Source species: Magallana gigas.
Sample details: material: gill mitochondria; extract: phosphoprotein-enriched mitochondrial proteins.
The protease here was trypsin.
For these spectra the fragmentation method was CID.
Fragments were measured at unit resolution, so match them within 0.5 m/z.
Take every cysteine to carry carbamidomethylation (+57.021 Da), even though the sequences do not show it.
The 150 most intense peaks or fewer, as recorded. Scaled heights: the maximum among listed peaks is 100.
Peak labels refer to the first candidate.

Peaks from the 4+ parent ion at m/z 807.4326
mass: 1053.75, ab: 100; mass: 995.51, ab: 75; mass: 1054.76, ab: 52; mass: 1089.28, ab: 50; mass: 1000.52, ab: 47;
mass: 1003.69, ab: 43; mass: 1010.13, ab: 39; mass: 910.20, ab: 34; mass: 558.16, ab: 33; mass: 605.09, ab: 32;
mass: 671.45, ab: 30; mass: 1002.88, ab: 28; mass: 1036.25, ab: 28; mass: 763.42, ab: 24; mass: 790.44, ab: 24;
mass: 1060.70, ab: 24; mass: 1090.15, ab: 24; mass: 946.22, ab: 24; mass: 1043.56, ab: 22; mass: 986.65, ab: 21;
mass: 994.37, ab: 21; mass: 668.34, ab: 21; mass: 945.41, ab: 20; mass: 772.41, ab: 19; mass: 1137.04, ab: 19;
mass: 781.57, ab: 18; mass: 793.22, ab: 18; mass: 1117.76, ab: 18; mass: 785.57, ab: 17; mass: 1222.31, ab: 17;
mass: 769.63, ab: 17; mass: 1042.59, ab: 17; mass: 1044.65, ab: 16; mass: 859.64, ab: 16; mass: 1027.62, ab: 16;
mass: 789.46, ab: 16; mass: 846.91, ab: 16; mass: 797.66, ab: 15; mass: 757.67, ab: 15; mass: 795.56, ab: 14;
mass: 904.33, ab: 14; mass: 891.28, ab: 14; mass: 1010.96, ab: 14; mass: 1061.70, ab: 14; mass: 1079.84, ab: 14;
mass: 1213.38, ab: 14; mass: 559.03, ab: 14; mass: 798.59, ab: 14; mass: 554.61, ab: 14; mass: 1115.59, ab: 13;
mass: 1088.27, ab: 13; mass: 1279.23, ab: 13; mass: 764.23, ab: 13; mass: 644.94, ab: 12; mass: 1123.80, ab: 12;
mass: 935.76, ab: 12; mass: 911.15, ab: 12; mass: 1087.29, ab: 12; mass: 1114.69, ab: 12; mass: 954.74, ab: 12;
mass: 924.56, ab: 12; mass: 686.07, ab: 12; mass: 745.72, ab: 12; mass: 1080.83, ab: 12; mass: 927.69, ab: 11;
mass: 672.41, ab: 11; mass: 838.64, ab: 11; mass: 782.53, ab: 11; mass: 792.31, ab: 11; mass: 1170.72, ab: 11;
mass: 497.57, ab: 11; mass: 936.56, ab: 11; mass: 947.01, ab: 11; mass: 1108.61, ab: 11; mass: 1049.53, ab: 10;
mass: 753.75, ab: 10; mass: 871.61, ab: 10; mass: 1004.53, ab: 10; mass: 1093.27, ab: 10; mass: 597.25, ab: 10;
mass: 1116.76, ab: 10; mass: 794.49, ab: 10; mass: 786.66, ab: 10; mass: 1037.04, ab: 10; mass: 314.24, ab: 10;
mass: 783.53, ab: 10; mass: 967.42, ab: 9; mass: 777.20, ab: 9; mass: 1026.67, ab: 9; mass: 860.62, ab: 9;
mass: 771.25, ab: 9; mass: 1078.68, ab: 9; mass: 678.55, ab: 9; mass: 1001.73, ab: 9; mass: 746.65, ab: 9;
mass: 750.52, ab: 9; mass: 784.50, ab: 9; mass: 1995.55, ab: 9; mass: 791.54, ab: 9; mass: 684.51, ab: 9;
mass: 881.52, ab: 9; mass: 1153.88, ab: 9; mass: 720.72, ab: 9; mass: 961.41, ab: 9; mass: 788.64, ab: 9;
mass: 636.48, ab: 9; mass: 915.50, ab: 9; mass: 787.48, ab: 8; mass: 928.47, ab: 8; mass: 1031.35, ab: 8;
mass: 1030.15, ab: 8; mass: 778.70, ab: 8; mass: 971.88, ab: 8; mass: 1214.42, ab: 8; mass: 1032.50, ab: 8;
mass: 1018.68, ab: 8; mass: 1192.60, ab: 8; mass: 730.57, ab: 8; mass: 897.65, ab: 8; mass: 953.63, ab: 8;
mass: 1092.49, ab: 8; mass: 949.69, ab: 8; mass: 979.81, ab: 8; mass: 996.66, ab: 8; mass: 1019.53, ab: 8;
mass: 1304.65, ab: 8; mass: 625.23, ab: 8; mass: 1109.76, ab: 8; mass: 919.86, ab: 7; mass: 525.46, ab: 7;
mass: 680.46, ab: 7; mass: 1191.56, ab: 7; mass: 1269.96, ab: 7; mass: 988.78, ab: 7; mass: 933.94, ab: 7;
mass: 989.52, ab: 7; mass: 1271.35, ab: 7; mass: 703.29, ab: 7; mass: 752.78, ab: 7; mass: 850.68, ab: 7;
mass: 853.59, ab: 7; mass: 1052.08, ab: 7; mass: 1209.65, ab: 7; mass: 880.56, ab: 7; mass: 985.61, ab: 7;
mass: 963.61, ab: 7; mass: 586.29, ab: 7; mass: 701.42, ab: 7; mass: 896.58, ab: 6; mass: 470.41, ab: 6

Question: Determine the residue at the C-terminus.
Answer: Lysine (K).

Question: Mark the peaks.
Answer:
b4: 470.41
b10++: 554.61
y5: 558.16
y5 isotope: 559.03
b11++: 605.09
y6: 671.45
y6 isotope: 672.41
b15++: 838.64
y8: 871.61
b8: 881.52
b16++: 904.33
b17++: 954.74
y17++: 961.41
y9: 986.65
y18++: 1010.13
b18++: 1036.25
y10: 1043.56
y10 isotope: 1044.65
y19++: 1060.70
b19++: 1092.49
b11-NH3: 1191.56
b22++: 1222.31

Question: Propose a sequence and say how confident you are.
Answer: {"VKLEPGQEIITPEQIMTYLGDSILENAPK": "90%"}

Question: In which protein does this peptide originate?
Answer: Ubiquitin carboxyl-terminal hydrolase (CGI_10018382, K1R2Y0), residues 205 to 233 (not unique: other genes encoding it, 2).

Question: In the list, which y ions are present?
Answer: y5, y6, y8, y9, y10, y17, y18 and y19.

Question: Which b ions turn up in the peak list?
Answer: b4, b8, b10, b11, b15, b16, b17, b18, b19 and b22.